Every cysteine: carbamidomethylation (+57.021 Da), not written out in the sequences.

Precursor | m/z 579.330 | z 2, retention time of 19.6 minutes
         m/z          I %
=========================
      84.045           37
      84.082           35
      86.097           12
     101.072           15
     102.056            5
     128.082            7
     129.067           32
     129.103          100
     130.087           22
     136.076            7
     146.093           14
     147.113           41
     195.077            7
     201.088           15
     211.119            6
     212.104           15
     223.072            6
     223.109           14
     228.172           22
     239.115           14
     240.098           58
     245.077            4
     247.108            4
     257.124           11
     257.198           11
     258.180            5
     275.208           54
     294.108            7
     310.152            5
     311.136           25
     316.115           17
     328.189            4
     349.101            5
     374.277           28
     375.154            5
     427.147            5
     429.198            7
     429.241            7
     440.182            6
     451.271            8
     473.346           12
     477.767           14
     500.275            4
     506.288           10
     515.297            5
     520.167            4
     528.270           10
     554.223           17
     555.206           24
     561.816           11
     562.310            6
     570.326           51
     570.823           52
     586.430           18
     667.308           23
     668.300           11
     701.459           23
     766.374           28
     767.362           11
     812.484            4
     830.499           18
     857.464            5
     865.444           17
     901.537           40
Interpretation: QQAEDLVVKK (99%)
Elemental formula: C50H88N14O17; Intensity explained: 81%; Measured neutral mass: 1156.645 Da
Annotated peaks: immonium E-H2O 84.05, immonium K-NH3 84.08, immonium L/I 86.10, a1+ 101.07, immonium E 102.06, y1-H2O+ 129.10, y1-NH3+ 130.09, y1+ 147.11, internal AE 201.09, internal VK 228.17, b2-H2O+ 239.12, b2-NH3+ 240.10, internal ED 245.08, b2+ 257.12, y2-H2O+ 257.20, y2-NH3+ 258.18, y2+ 275.21, b3-H2O+ 310.15, b3-NH3+ 311.14, internal AED 316.12, internal DLV 328.19, y3+ 374.28, internal AEDL 429.20, b4-NH3+ 440.18, y8++ 451.27, y4+ 473.35, y9++ 515.30, b5-H2O+ 554.22, b5-NH3+ 555.21, parent-H2O++ 570.33, parent-NH3++ 570.82, y5+ 586.43, b6-H2O+ 667.31, y6+ 701.46, b7-H2O+ 766.37, b7-NH3+ 767.36, y7-H2O+ 812.48, y7+ 830.50, b8-H2O+ 865.44, y8+ 901.54

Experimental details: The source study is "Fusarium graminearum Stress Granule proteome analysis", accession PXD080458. Sample source (organism): Fusarium graminearum. The sample: extract: stress granule-enriched fraction. Protease for the digest: trypsin. Instrument of acquisition: Q Exactive.